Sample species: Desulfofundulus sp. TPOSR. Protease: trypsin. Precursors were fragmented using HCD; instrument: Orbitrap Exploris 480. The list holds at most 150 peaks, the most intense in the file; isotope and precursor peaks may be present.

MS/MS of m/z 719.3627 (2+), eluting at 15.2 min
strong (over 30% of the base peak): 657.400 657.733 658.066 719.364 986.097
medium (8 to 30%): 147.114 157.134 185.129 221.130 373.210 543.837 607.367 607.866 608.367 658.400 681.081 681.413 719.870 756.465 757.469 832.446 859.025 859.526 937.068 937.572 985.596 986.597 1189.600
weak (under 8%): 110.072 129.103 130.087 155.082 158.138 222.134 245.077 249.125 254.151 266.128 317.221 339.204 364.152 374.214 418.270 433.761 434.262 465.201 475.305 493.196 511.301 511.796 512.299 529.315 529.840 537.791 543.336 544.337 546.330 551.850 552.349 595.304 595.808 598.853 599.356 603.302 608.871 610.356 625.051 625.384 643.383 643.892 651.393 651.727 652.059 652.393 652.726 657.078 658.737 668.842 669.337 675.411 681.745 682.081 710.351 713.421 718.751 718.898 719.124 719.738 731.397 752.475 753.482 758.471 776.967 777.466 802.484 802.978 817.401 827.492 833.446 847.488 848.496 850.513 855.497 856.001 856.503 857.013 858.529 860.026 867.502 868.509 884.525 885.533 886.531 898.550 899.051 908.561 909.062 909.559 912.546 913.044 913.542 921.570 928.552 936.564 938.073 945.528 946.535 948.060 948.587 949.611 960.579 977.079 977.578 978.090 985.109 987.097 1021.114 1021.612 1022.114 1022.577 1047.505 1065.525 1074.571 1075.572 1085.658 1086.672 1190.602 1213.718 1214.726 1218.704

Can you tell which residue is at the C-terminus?
Lysine, i.e. K.

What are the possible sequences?
TFDEITKTEPEK
P(correct): 99%

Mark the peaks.
precursor(2+) at 719.364, a(2) at 221.130, y(7) at 832.446, precursor(2+) iso1 at 719.870, y(10) at 1189.600, y(3) at 373.210, y(1) at 147.114, y(1)-18 at 129.103, y(8) at 945.528, y(10) iso1 at 1190.602, b(4) at 493.196, b(3) at 364.152, y(10)(2+) at 595.304, b(2) at 249.125, y(1)-17 at 130.087, y(6) at 731.397, y(7) iso1 at 833.446, y(5) at 603.302, y(11)(2+) at 668.842, y(9) at 1074.571, y(10)(2+) iso1 at 595.808, b(9) at 1065.525, precursor-18(2+) at 710.351, y(8) iso1 at 946.535, y(9) iso1 at 1075.572, b(9)-18 at 1047.505, a(4) at 465.201, y(9)(2+) at 537.791, a(2) iso1 at 222.134, y(3) iso1 at 374.214

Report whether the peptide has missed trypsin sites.
Uncut after K7; total 1.

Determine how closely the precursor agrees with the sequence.
The theoretical m/z is 719.3590, which gives an error of +5.1 ppm.